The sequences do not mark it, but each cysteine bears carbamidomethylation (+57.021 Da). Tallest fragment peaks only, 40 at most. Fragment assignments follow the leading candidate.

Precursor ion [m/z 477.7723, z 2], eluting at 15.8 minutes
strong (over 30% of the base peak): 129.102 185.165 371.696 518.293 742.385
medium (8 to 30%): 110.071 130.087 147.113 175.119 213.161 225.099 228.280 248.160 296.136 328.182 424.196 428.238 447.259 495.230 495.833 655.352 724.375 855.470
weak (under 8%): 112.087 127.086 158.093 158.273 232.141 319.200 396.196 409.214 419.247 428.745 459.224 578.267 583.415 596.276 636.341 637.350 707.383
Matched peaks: 110.071: Imm-H, 129.102: y1-H2O, 130.087: y1-NH3, 147.113: y1, 185.165: a2, 213.161: b2, 225.099: internal-SH, 248.160: y2, 296.136: internal-SHA, 319.200: y3, 328.182: y6(2+), 371.696: y7(2+), 419.247: b4-H2O, 424.196: internal-SHAQ, 428.238: y8(2+), 447.259: y4, 518.293: y5, 636.341: b6, 637.350: y6-H2O, 655.352: y6, 707.383: b7, 724.375: y7-H2O, 742.385: y7, 855.470: y8
Peptide candidates: {"VISHAQATK": 0.99}
PTMs: none
Molecular formula: C41H71N13O13
Intensity explained: 83%
Bonds covered: 8 of 8
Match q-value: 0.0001

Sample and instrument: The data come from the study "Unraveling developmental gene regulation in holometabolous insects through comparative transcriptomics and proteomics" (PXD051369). The sample under study is from Bombyx mori. Proteins were subjected to digestion with trypsin. Fragmentation: HCD; instrument: Orbitrap Exploris 480.